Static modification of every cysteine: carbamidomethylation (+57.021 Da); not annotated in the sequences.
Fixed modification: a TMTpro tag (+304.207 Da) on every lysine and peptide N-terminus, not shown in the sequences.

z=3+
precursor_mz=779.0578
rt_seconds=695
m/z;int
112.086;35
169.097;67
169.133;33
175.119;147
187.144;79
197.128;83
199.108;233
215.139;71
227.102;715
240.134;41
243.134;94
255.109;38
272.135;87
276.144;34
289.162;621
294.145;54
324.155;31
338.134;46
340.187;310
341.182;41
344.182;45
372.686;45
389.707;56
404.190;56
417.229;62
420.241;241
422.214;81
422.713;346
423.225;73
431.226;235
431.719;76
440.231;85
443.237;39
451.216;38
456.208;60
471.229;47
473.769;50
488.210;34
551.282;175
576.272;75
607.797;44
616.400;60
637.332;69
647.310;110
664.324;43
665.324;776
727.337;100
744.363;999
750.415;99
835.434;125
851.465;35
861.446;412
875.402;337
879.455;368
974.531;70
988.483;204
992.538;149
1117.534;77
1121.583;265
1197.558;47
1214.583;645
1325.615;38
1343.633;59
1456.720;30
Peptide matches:
  DMNLTLEPEIMPAATDNR (secure, 99%)
PTMs: only the fixed ones
Theoretical neutral mass: 2334.1520 Da
Intensity explained: 83%
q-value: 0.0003
Organism: Homo sapiens
Order not shown by the fragments: L4-T5, A14-T15
Assignments: 112.086 -> immonium R-NH3, 169.097 -> int PA, 175.119 -> y1+, 187.144 -> int LT-CO, 197.128 -> int LT-H2O, 199.108 -> int EP-CO, 215.139 -> int LT, 227.102 -> int EP, 240.134 -> int PAA, 243.134 -> int LE, 272.135 -> y2-NH3+, 289.162 -> y2+, 324.155 -> y6++, 340.187 -> int LEP, 341.182 -> int PAAT, 344.182 -> int TLE, 372.686 -> y7++, 404.190 -> y3+, 420.241 -> b1+, 456.208 -> int PAATD, 471.229 -> int PEIM, 488.210 -> y4-NH3+, 551.282 -> b2+, 576.272 -> y5+, 607.797 -> y11++, 637.332 -> a3+, 647.310 -> y6+, 665.324 -> b3+, 727.337 -> y7-NH3+, 744.363 -> y7+, 851.465 -> a5+, 861.446 -> b5-H2O+, 875.402 -> y8+, 879.455 -> b5+, 974.531 -> b6-H2O+, 988.483 -> y9+, 992.538 -> b6+, 1117.534 -> y10+, 1121.583 -> b7+, 1197.558 -> y11-NH3+, 1214.583 -> y11+, 1325.615 -> y12-H2O+, 1343.633 -> y12+, 1456.720 -> y13+

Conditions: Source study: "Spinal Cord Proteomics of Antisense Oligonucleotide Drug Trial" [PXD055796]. Species of origin: Homo sapiens. Sample details: run type: fraction series; material: spinal cord tissue; extract: high-pH reversed-phase peptide fraction; fraction: 62. Peptides were produced with trypsin as the protease. The instrument was Orbitrap Astral, and the fragmentation method was HCD.